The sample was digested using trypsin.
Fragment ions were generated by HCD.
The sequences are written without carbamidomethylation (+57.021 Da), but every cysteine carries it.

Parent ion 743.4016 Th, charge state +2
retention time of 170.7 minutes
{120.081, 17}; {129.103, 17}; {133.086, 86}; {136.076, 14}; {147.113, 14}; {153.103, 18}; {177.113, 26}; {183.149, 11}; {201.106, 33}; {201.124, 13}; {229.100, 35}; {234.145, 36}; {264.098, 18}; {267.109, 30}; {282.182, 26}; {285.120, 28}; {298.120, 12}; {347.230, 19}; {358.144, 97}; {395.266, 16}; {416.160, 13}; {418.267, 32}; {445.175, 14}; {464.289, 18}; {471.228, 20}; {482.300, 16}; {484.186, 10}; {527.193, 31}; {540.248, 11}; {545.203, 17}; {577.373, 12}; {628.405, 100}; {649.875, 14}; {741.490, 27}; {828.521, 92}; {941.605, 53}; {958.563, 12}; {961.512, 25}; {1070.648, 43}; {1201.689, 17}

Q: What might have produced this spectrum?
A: [Carbamyl]-GSPMEISLPIALSK
Probability: 99%

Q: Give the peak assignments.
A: 147.113 y1, 234.145 y2, 347.230 y3, 418.267 y4, 628.405 y6, 741.490 y7, 828.521 y8, 941.605 y9, 1070.648 y10, 1201.689 y11, 649.875 y12++, 285.120 b3, 416.160 b4, 545.203 b5, 129.103 y1-H2O, 267.109 b3-H2O, 527.193 b5-H2O, 201.106 int PM-CO, 201.124 int IS, 229.100 int PM, 282.182 int PIA, 358.144 int PME, 395.266 int LPIA, 445.175 int SPME, 471.228 int PMEI, 482.300 int PIALS

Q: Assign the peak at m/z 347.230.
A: m/z 347.230 is assigned as y3, that is, the last 3 residues (LSK), charge 1+.

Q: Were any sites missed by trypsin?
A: There are none.

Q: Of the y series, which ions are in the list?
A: y1, y2, y3, y4, y6, y7, y8, y9, y10, y11 and y12.

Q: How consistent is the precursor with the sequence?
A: Expected m/z 743.4027; deviation -1.5 ppm.